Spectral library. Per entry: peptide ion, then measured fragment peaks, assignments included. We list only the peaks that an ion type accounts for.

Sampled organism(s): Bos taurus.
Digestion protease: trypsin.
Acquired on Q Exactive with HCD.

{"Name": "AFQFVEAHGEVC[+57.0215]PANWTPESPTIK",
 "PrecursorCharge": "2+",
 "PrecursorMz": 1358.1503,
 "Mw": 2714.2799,
 "msms": [[314.135,84,"PES internal"],[347.169,63,"b3"],[440.284,59,"y4-H2O"],[458.297,375,"y4"],[494.235,119,"b4"],[545.327,356,"y5"],[593.303,74,"b5"],[722.349,113,"b6"],[771.425,999,"y7"],[793.386,121,"b7"],[872.474,266,"y8"],[902.458,114,"a8"],[930.440,298,"b8"],[961.964,114,"y17++"],[987.471,69,"b9"],[997.470,78,"y18++"],[1058.572,85,"y9"],[1116.511,203,"b10"],[1215.588,280,"b11"],[1340.682,358,"y12"],[1349.150,156,"prec-H2O++"],[1349.662,324,"prec-H2O++ 13C"],[1375.617,291,"b12"],[1500.730,239,"y13"],[1543.707,85,"b14"],[1599.783,118,"y14"],[1785.851,316,"y16"],[1843.842,153,"b16"],[1922.913,198,"y17"],[1926.867,177,"b17-H2O"],[1927.823,247,"b17-NH3"],[1944.853,333,"b17"],[1993.963,103,"y18"],[2170.994,101,"b19"],[2257.992,98,"b20"]]}
Reliability: confident, 99%